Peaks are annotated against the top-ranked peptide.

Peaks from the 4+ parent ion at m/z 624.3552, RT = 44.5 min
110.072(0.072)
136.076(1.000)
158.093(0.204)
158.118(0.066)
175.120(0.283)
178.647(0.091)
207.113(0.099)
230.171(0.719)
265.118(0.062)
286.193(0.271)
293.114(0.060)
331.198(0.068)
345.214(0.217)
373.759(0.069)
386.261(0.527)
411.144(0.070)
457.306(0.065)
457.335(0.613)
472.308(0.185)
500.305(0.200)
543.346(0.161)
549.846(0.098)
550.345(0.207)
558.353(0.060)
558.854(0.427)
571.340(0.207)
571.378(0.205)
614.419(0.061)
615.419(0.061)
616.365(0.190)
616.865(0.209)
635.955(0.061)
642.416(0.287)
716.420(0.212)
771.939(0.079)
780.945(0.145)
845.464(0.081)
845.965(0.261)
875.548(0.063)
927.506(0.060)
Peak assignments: 175.12 (y1 +R), 373.76 (y4^2 +TLK[TMT6plex]), 875.55 (y5 +E), 558.85 (y7^2 +QL), 616.37 (y8^2 +D), 716.42 (y10^2 +SL), 780.95 (y11^2 +E), 845.46 (y12^2 +E), 457.34 (b2 +VK[TMT6plex]), 571.38 (b3 +N), 286.19 (b3^2), 642.42 (b4 +A), 158.09 (y1-17), 549.85 (y7-18^2), 771.94 (y11-18^2), 614.42 (a4), 265.12 (int YE-28), 293.11 (int YE), 472.31 (int K[TMT6plex]N), 543.35 (int K[TMT6plex]NA), 136.08 (imm. Y), 230.17 (cleaved tag), 616.87 (y8^2 iso1)
Candidate sequences:
- VK[TMT6plex]NAYEESLDQLETLK[TMT6plex]R - firm, 99%
Elemental formula: C104[13C]8H186N26[15N]2O35
Calculated mass: 2493.3844 Da
Explained intensity: 70%
Cleavages seen: 11 of 16
Taxon: Mus musculus
Order not fixed by the main ion series: V1-K2, S8-L9, Q11-L12, T14-K16

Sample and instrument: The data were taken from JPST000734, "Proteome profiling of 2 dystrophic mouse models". Derived from Mus musculus. Experimental condition: strain: C57BL/6 background; material: tibialis anterior muscle; health: mixed: healthy and Duchenne muscular dystrophy models; time: 80 weeks of age; multiplexed genotypes: wild type, mdx, mdx52 (3 mice each); fraction: IEF fraction 65. Proteolysis was carried out with trypsin. The instrument was Q Exactive, and the fragmentation method was HCD.